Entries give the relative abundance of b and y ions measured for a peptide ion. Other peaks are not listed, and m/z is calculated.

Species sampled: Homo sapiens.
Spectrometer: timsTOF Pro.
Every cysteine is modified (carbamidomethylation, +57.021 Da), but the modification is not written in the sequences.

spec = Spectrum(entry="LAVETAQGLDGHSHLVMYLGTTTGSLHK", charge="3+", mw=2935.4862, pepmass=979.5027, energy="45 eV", peak_list={284.197: (571, "b3"), 397.256: (500, "y3"), 413.239: (555, "b4"), 541.309: (516, "y5"), 585.324: (609, "b6"), 642.357: (412, "y6"), 708.847: (511, "b14^2"), 743.405: (263, "y7"), 814.923: (999, "b16^2"), 844.452: (230, "y8"), 880.443: (533, "b17^2"), 883.488: (368, "b9"), 901.474: (220, "y9"), 961.975: (659, "b18^2"), 969.996: (313, "y18^2"), 998.515: (263, "b10"), 1014.558: (187, "y10"), 1097.552: (373, "b21^2"), 1112.563: (115, "y21^2"), 1176.592: (478, "y22^2"), 1177.621: (236, "y11"), 1212.110: (939, "y23^2"), 1262.634: (555, "y24^2"), 1308.662: (307, "y12"), 1327.156: (505, "y25^2"), 1327.168: (340, "b26^2"), 1376.690: (296, "y26^2"), 1520.814: (483, "y14")})

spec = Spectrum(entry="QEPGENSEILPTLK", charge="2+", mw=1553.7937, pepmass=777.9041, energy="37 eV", peak_list={355.161: (581, "b3"), 361.245: (410, "y3"), 458.297: (999, "y4"), 571.381: (520, "y5"), 684.465: (575, "y6"), 813.508: (581, "y7"), 900.540: (787, "y8"), 984.427: (226, "b9"), 1014.583: (513, "y9"), 1097.511: (171, "b10"), 1143.626: (185, "y10"), 1200.647: (287, "y11"), 1295.611: (561, "b12"), 1297.700: (424, "y12"), 1408.695: (301, "b13")})

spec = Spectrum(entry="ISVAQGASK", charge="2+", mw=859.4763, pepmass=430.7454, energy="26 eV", peak_list={201.123: (141, "b2"), 234.145: (217, "y2"), 300.192: (106, "b3"), 305.182: (69, "y3"), 362.203: (180, "y4"), 490.262: (305, "y5"), 499.287: (152, "b5"), 561.299: (691, "y6"), 660.367: (394, "y7"), 747.400: (999, "y8")})

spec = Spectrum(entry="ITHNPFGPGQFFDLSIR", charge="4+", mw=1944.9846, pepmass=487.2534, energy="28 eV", peak_list={288.203: (398, "y2"), 375.235: (377, "y3"), 461.233: (514, "b9^2"), 466.241: (290, "b4"), 488.319: (444, "y4"), 563.294: (514, "b5"), 598.796: (510, "b11^2"), 603.346: (999, "y5"), 710.362: (373, "b6"), 750.414: (137, "y6"), 767.383: (556, "b7"), 897.483: (390, "y7"), 921.458: (199, "b9"), 1049.516: (303, "b10"), 1082.563: (249, "y9")})

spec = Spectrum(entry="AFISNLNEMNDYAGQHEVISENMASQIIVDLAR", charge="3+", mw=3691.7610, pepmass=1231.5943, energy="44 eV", peak_list={419.229: (906, "b4"), 573.336: (446, "y5"), 646.356: (513, "b6"), 686.420: (453, "y6"), 799.504: (972, "y7"), 889.441: (60, "b8"), 1014.594: (586, "y9"), 1073.997: (673, "b19^2"), 1304.576: (533, "b23^2"), 1337.151: (313, "y24^2"), 1483.652: (999, "b13")})

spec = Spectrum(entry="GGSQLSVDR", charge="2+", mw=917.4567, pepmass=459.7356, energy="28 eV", peak_list={290.146: (204, "y2"), 389.214: (202, "y3"), 443.225: (216, "b5"), 476.246: (999, "y4"), 589.330: (645, "y5"), 717.389: (242, "y6"), 804.421: (320, "y7")})

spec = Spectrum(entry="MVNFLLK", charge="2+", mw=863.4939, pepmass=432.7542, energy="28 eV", peak_list={345.159: (691, "b3"), 373.281: (999, "y3"), 520.349: (367, "y4"), 634.392: (632, "y5"), 733.461: (771, "y6")})

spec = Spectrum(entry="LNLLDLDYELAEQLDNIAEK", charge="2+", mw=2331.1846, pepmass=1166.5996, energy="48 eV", peak_list={341.218: (557, "b3"), 347.193: (580, "y3"), 460.277: (891, "y4"), 569.329: (544, "b5"), 574.320: (353, "y5"), 682.413: (801, "b6"), 689.346: (610, "y6"), 797.440: (347, "b7"), 802.430: (592, "y7"), 930.489: (413, "y8"), 960.504: (999, "b8"), 1059.532: (203, "y9"), 1089.546: (490, "b9"), 1130.569: (598, "y10"), 1202.630: (317, "b10"), 1243.653: (341, "y11"), 1273.667: (233, "b11"), 1372.695: (317, "y12"), 1650.786: (168, "y14")})

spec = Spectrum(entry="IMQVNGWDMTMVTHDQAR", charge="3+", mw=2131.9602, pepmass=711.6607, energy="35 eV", peak_list={313.654: (406, "y5^2"), 373.190: (322, "b3"), 489.242: (804, "y4"), 595.276: (457, "y10^2"), 626.300: (364, "y5"), 652.790: (538, "y11^2"), 727.348: (999, "y6"), 745.829: (538, "y12^2"), 774.340: (500, "y13^2"), 826.417: (880, "y7"), 831.362: (491, "y14^2"), 880.896: (478, "y15^2"), 957.457: (284, "y8"), 1010.445: (461, "y17^2"), 1058.505: (152, "y9"), 1189.545: (148, "y10"), 1304.572: (512, "y11")})

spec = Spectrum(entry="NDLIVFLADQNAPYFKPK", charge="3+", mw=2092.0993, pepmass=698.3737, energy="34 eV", peak_list={343.161: (697, "b3"), 372.261: (507, "y3"), 456.245: (190, "b4"), 519.329: (283, "y4"), 546.795: (455, "y9^2"), 555.314: (440, "b5"), 604.309: (548, "y10^2"), 639.828: (350, "y11^2"), 682.392: (212, "y5"), 702.382: (209, "b6"), 769.904: (414, "y13^2"), 779.445: (268, "y6"), 819.438: (265, "y14^2"), 850.482: (179, "y7"), 886.503: (41, "b8"), 932.522: (999, "y16^2"), 1092.584: (369, "y9"), 1278.648: (209, "y11"), 1391.732: (160, "y12")})

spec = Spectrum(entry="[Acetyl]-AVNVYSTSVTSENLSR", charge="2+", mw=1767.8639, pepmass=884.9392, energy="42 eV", peak_list={327.166: (999, "b3"), 426.235: (701, "b4"), 489.278: (280, "y4"), 589.298: (622, "b5"), 676.330: (798, "b6"), 705.353: (377, "y6"), 806.400: (833, "y7"), 905.469: (981, "y8"), 992.501: (482, "y9"), 1093.548: (508, "y10"), 1180.580: (464, "y11"), 1343.644: (614, "y12"), 1442.712: (508, "y13")})